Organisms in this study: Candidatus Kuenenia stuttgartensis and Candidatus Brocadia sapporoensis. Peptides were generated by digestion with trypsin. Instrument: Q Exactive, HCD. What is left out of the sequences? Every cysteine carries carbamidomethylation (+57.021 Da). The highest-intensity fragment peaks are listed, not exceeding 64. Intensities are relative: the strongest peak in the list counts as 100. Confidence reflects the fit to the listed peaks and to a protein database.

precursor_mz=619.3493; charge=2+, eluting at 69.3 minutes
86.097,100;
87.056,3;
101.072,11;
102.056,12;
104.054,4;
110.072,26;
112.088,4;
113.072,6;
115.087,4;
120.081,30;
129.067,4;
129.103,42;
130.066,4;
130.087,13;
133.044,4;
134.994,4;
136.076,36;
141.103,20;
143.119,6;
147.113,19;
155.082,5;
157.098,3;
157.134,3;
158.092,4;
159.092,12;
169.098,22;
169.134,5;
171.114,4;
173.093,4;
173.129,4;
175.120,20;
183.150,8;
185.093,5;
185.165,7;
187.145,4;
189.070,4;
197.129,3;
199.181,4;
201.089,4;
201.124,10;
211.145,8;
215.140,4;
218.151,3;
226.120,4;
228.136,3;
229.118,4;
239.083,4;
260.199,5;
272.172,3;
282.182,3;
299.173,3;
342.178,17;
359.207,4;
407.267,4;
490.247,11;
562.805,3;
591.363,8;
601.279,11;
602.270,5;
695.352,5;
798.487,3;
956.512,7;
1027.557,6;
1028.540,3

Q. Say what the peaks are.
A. 86.097 -> immonium L/I, 102.056 -> immonium E, 120.081 -> immonium F, 129.103 -> y1-H2O, 130.087 -> y1-NH3, 136.076 -> immonium Y, 147.113 -> y1, 183.150 -> a2, 211.145 -> b2, 260.199 -> y2, 282.182 -> b3, 407.267 -> y3, 562.805 -> y10^2, 956.512 -> y8, 1027.557 -> y9

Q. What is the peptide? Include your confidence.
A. IPAYGTVEFIK, probability 99%

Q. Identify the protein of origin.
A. Phosphatidylserine decarboxylase proenzyme (psd, Q1Q0V2, Kuenenia stuttgartiensis), residues 104 to 114.

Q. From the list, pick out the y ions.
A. y1, y2, y3, y8, y9 and y10.

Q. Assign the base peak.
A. That's immonium L/I at m/z 86.097, in other words the immonium ion of leucine or isoleucine.